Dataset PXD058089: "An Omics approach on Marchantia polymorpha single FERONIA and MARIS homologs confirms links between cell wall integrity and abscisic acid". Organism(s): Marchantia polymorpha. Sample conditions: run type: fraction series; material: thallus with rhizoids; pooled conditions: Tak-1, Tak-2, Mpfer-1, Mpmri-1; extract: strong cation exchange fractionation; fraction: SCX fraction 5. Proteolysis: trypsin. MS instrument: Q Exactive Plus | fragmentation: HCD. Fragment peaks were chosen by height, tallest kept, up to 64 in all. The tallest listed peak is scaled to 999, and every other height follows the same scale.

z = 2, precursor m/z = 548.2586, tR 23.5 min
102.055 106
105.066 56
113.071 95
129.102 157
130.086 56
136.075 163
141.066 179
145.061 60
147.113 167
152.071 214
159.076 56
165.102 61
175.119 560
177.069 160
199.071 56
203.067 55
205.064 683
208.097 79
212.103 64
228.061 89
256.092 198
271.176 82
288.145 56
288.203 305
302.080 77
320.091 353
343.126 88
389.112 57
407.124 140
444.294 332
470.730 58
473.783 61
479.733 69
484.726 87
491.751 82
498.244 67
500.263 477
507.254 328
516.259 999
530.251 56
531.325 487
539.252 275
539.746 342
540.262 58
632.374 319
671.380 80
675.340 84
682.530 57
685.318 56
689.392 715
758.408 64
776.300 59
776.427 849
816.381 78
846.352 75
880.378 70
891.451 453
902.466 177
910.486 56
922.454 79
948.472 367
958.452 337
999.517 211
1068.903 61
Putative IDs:
1. M(+15.99)GDSGTSGVLR (confidence 99%)
Mods: oxidation on M1 | Theoretical neutral mass: 1094.5026 Da | Error: +0.0 ppm | Explained intensity: 67% | Cleavages seen: 9 of 10 | Residues the ladder does not order: G8-V9
Marked peaks: 175.119 = y1; 288.203 = y2; 444.294 = y4; 531.325 = y5; 632.374 = y6; 689.392 = y7; 776.427 = y8; 891.451 = y9; 948.472 = y10; 205.064 = b2; 320.091 = b3; 407.124 = b4; 271.176 = y2-NH3; 671.380 = y7-H2O; 758.408 = y8-H2O; 141.066 = b2-CH4SO; 256.092 = b3-CH4SO; 302.080 = b3-H2O; 343.126 = b4-CH4SO; 389.112 = b4-H2O; 177.069 = a2; 516.259 = p-CH4SO^2; 539.252 = p-H2O^2; 539.746 = p-NH3^2; 145.061 = int(SG); 159.076 = int(GT); 203.067 = int(DS)